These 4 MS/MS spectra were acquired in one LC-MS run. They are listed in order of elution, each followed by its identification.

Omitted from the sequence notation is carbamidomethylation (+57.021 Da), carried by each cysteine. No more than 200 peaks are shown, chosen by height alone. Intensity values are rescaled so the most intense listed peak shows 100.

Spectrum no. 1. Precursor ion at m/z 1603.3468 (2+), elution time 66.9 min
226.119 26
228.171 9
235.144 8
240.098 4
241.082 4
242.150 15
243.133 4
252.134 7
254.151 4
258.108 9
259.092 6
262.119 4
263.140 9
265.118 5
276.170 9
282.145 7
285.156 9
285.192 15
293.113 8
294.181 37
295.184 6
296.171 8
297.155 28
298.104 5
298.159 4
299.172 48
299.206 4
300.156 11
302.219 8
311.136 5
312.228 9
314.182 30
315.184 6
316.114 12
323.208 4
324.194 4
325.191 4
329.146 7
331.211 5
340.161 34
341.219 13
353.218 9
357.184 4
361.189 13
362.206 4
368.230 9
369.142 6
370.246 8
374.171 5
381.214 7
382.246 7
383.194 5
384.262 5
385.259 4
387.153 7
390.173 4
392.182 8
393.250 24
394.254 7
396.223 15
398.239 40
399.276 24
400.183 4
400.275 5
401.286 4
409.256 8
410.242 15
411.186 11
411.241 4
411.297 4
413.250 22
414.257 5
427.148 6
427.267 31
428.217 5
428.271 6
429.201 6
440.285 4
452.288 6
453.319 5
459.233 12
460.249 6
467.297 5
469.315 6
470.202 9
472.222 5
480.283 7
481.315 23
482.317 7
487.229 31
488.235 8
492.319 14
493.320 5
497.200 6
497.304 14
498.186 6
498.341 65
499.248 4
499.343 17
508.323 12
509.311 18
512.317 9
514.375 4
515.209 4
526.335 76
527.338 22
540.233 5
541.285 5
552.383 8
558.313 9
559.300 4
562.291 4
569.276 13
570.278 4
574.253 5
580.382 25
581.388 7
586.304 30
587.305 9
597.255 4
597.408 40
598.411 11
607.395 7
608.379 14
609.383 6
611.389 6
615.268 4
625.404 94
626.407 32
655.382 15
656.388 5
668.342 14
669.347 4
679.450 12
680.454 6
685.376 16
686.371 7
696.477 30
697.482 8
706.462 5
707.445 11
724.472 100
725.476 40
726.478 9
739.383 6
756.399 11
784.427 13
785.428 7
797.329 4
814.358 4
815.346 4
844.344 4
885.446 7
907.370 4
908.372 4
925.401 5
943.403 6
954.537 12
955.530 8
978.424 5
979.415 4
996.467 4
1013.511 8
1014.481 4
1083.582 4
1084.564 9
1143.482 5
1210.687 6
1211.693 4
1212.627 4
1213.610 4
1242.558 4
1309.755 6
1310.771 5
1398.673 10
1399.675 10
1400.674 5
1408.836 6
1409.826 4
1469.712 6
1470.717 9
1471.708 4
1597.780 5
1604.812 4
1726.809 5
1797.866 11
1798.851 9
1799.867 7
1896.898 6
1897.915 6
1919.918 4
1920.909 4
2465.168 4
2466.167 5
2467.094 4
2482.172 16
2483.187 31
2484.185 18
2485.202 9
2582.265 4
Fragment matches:
* 294.18 = y2 +FK
* 393.25 = y3 +V
* 492.32 = y4 +V
* 655.38 = y5 +Y
* 784.43 = y6 +E
* 954.54 = y8 +GL
* 1083.58 = y9 +E
* 1212.63 = y10 +E
* 1398.67 = y12 +GE
* 1469.71 = y13 +A
* 1597.78 = y14 +Q
* 1726.81 = y15 +E
* 1797.87 = y16 +A
* 1896.90 = y17 +V
* 2482.17 = y22
* 314.18 = b3 +KGQ
* 427.27 = b4 +L
* 526.34 = b5 +V
* 625.40 = b6 +V
* 724.47 = b7 +V
* 1210.69 = b11
* 1309.76 = b12 +V
* 1408.84 = b13 +V
* 276.17 = y2-18
* 2465.17 = y22-17
* 296.17 = b3-18
* 297.16 = b3-17
* 409.26 = b4-18
* 410.24 = b4-17
* 508.32 = b5-18
* 509.31 = b5-17
* 607.40 = b6-18
* 608.38 = b6-17
* 706.46 = b7-18
* 707.45 = b7-17
* 498.34 = a5
* 597.41 = a6
* 696.48 = a7
* 240.10 = internal AGE-18
* 258.11 = internal AGE
* 282.15 = internal VAE-18
* 298.10 = internal GEE-18
* 299.17 = internal GQL
* 300.16 = internal VAE
* 311.14 = internal AEQ-18
* 312.23 = internal LVV
* 316.11 = internal GEE
* 329.15 = internal AEQ
* 340.16 = internal PQN
* 341.22 = internal QLV
* 361.19 = internal NFV
* 362.21 = internal YVV
* 374.17 = internal EYV-18
* 387.15 = internal AGEE
* 392.18 = internal EYV
* 398.24 = internal GQLV
* 400.18 = internal AEQA
* 411.30 = internal LVVV
* 428.22 = internal VAEQ
* 429.20 = internal EEGL
* 440.29 = internal QLVV
* 487.23 = internal PQNF
* 295.18 = y2 isotope
* 298.16 = b3-17 isotope
* 315.18 = b3 isotope
* 394.25 = y3 isotope
* 411.24 = b4-17 isotope
* 428.27 = b4 isotope
* 488.24 = internal PQNF isotope
* 493.32 = y4 isotope
* 499.34 = a5 isotope
* 527.34 = b5 isotope
* 598.41 = a6 isotope
* 609.38 = b6-17 isotope
* 626.41 = b6 isotope
* 656.39 = y5 isotope
* 697.48 = a7 isotope
* 725.48 = b7 isotope
* 726.48 = b7 2nd isotope
* 785.43 = y6 isotope
* 1211.69 = b11 isotope
* 1399.68 = y12 isotope
* 1400.67 = y12 2nd isotope
* 1470.72 = y13 isotope
* 1471.71 = y13 2nd isotope
* 1897.92 = y17 isotope
* 2466.17 = y22-17 isotope
* 2483.19 = y22 isotope
* 2484.19 = y22 2nd isotope
* 2485.20 = y22 3rd isotope
Peptide matches:
1. KGQLVVVPQNFVVAEQAGEEEGLEYVVFK, very high, 99%
Modified residues: none; Chemical formula: C147H229N35O45; Matched intensity: 63%

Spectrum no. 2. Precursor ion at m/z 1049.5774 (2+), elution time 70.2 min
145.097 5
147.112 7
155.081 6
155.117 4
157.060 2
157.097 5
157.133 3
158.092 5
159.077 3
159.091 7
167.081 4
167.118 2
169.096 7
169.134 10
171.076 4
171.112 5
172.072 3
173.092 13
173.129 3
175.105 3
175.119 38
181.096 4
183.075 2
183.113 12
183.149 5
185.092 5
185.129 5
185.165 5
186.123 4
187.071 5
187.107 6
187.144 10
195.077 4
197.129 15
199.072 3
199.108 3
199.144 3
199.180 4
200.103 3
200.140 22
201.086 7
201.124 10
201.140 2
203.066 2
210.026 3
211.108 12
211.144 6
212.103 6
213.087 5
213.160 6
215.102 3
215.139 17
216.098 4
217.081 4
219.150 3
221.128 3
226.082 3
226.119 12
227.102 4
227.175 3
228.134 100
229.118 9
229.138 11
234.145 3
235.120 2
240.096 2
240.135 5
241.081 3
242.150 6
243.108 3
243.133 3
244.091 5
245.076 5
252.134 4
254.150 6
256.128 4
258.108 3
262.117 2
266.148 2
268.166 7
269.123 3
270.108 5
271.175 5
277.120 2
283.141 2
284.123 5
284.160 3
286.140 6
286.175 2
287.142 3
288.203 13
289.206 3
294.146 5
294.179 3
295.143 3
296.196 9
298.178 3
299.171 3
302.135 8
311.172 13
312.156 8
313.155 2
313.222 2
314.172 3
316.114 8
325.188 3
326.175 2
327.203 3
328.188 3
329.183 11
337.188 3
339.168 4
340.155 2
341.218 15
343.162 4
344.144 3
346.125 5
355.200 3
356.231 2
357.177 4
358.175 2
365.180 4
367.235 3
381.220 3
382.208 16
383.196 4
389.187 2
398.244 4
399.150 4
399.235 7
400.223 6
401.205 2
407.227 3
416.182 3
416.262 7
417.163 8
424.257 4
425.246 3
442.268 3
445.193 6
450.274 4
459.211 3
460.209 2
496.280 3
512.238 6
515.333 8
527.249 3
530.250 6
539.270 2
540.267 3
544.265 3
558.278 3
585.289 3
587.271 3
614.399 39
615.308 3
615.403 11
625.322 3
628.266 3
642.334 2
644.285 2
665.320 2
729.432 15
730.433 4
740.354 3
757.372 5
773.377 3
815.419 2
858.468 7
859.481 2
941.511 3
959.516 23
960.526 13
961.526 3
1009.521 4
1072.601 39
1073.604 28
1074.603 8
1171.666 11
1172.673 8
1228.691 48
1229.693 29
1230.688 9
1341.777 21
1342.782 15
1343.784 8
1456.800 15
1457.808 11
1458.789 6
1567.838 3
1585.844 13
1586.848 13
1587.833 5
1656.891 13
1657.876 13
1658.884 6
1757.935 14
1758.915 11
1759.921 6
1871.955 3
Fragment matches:
* 175.12 = y1 +R
* 288.20 = y2 +L
* 416.26 = y3 +Q
* 515.33 = y4 +V
* 614.40 = y5 +V
* 729.43 = y6 +D
* 858.47 = y7 +E
* 959.52 = y8 +T
* 1072.60 = y9 +I
* 1171.67 = y10 +V
* 1228.69 = y11 +G
* 1341.78 = y12 +L
* 1456.80 = y13 +D
* 1585.84 = y14 +E
* 1656.89 = y15 +A
* 1757.94 = y16 +T
* 228.13 = b2 +IN
* 341.22 = b3 +I
* 442.27 = b4 +T
* 757.37 = b7 +AED
* 158.09 = y1-17
* 271.18 = y2-17
* 399.24 = y3-17
* 941.51 = y8-18
* 1567.84 = y14-18
* 211.11 = b2-17
* 424.26 = b4-18
* 496.28 = b5-17
* 625.32 = b6-17
* 740.35 = b7-17
* 1009.52 = b10-17
* 200.14 = a2
* 313.22 = a3
* 145.10 = internal TA-28
* 155.08 = internal TA-18
* 157.10 = internal GV
* 171.11 = internal LG
* 173.09 = internal TA
* 183.08 = internal AE-18
* 185.17 = internal VI-28
* 187.11 = internal DV-28
* 187.14 = internal IT-28
* 197.13 = internal IT-18
* 199.14 = internal VV
* 201.09 = internal AE
* 201.12 = internal DL-28
* 213.16 = internal VI
* 215.10 = internal DV
* 215.14 = internal IT
* 217.08 = internal ED-28
* 229.12 = internal DL
* 242.15 = internal QL
* 245.08 = internal ED
* 268.17 = internal ITA-18
* 284.12 = internal TAE-18
* 286.14 = internal DLG
* 286.18 = internal ITA
* 302.14 = internal TAE
* 311.17 = internal NIT-18
* 314.17 = internal DVV
* 316.11 = internal AED
* 327.20 = internal VVQ
* 329.18 = internal NIT
* 344.14 = internal EDV
* 346.13 = internal TED
* 400.22 = internal NITA
* 417.16 = internal TAED
* 445.19 = internal TEDV
* 459.21 = internal ITED
* 229.14 = b2 isotope
* 287.14 = internal DLG isotope
* 289.21 = y2 isotope
* 615.40 = y5 isotope
* 730.43 = y6 isotope
* 960.53 = y8 isotope
* 961.53 = y8 2nd isotope
* 1073.60 = y9 isotope
* 1074.60 = y9 2nd isotope
* 1172.67 = y10 isotope
* 1229.69 = y11 isotope
* 1230.69 = y11 2nd isotope
* 1342.78 = y12 isotope
* 1343.78 = y12 2nd isotope
* 1457.81 = y13 isotope
* 1586.85 = y14 isotope
Peptide matches:
1. INITAEDLGVITEDVVQLR, very high, 99%
Modified residues: none; Chemical formula: C91H156N24O32; Matched intensity: 67%

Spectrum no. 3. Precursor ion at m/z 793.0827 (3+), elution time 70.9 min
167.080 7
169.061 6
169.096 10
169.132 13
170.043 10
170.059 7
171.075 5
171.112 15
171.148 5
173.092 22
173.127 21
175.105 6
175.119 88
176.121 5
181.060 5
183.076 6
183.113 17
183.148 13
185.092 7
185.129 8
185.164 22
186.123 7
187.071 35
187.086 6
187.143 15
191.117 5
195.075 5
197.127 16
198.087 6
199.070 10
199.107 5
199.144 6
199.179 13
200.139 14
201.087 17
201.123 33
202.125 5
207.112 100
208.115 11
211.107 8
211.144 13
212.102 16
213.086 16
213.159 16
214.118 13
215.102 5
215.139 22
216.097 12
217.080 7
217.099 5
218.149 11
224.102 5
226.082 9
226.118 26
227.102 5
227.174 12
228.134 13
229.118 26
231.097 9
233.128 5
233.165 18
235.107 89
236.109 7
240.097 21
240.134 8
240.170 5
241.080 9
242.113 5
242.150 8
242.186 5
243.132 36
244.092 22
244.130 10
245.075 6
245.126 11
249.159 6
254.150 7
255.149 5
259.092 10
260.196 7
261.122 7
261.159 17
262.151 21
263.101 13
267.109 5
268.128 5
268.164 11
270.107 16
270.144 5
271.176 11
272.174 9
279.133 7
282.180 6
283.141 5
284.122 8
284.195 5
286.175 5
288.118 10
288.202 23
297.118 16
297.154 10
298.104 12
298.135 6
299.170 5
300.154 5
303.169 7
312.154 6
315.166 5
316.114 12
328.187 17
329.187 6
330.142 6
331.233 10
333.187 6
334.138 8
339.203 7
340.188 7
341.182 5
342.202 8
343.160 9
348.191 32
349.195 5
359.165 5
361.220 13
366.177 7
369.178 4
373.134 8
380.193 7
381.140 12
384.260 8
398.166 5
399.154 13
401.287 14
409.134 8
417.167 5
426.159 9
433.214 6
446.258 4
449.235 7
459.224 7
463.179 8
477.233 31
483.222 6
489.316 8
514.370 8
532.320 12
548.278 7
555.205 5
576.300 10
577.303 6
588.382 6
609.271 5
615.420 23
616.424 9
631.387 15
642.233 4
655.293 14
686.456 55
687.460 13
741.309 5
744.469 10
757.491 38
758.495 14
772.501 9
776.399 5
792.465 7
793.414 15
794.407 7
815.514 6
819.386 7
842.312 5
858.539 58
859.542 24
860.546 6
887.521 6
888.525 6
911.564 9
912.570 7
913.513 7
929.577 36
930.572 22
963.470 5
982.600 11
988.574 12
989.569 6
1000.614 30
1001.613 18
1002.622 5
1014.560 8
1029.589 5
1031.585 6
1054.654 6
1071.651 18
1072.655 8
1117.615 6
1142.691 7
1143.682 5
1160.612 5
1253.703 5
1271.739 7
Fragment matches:
* 175.12 = y1 +R
* 288.20 = y2 +L
* 401.29 = y3 +L
* 514.37 = y4 +I
* 615.42 = y5 +T
* 686.46 = y6 +A
* 757.49 = y7 +A
* 858.54 = y8 +T
* 929.58 = y9 +A
* 1000.61 = y10 +A
* 1071.65 = y11 +A
* 1142.69 = y12 +A
* 1271.74 = y13 +E
* 235.11 = b2 +SF
* 348.19 = b3 +I
* 477.23 = b4 +E
* 576.30 = b5 +V
* 819.39 = b7 +NE
* 271.18 = y2-17
* 384.26 = y3-17
* 911.56 = y9-18
* 982.60 = y10-18
* 459.22 = b4-18
* 207.11 = a2
* 449.24 = a4
* 214.12 = internal AAA
* 226.12 = internal AAT-18
* 244.13 = internal AAT
* 268.16 = internal ATI-18
* 270.11 = internal EGT-18
* 286.18 = internal ATI
* 288.12 = internal EGT
* 298.10 = internal EEG-18
* 315.17 = internal AAAT
* 316.11 = internal EEG
* 342.20 = internal IEV
* 343.16 = internal EVN
* 373.13 = internal NEE
* 176.12 = y1 isotope
* 208.12 = a2 isotope
* 236.11 = b2 isotope
* 349.20 = b3 isotope
* 577.30 = b5 isotope
* 616.42 = y5 isotope
* 687.46 = y6 isotope
* 758.50 = y7 isotope
* 859.54 = y8 isotope
* 860.55 = y8 2nd isotope
* 912.57 = y9-18 isotope
* 930.57 = y9 isotope
* 1001.61 = y10 isotope
* 1002.62 = y10 2nd isotope
* 1072.66 = y11 isotope
Peptide matches:
1. SFIEVNEEGTEAAAATAATILLR, very high, 99%
Modified residues: none; Chemical formula: C103H169N27O37; Matched intensity: 43%

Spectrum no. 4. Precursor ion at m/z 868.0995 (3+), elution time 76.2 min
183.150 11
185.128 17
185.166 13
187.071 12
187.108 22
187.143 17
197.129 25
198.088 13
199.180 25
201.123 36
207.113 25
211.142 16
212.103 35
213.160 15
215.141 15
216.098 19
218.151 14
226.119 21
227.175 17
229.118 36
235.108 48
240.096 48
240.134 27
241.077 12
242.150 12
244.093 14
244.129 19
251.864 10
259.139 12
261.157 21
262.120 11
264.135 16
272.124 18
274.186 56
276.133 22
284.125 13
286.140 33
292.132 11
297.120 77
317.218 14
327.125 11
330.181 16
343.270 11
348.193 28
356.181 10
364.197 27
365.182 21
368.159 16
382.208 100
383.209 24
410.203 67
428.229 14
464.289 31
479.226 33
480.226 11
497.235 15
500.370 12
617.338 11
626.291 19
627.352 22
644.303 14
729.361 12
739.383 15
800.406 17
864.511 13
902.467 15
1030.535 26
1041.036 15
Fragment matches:
* 317.22 = y3 +GLK
* 464.29 = y4 +F
* 627.35 = y5 +Y
* 902.47 = y7 +FQ
* 1030.54 = y9 +GA
* 240.10 = b2 +(-17.03)-QQ
* 297.12 = b3 +G
* 410.20 = b4 +I
* 497.24 = b5 +S
* 644.30 = b6 +F
* 479.23 = b5-18
* 626.29 = b6-18
* 739.38 = b7-18
* 212.10 = a2
* 382.21 = a4
* 272.12 = internal GDV
* 276.13 = internal GAF
* 286.14 = internal IGD
* 330.18 = internal ISF-18
* 348.19 = internal ISF
* 368.16 = internal YFG
* 383.21 = a4 isotope
* 480.23 = b5-18 isotope
Peptide matches:
1. (-17.03)-QQGISFLIGDVESSQGAFQYFGLK, high, 90%
Modified residues: cyclisation to pyroglutamate on the N-terminus; Chemical formula: C120H176N28O37; Matched intensity: 46%

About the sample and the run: Digestion was done with trypsin. The method of fragmentation was HCD.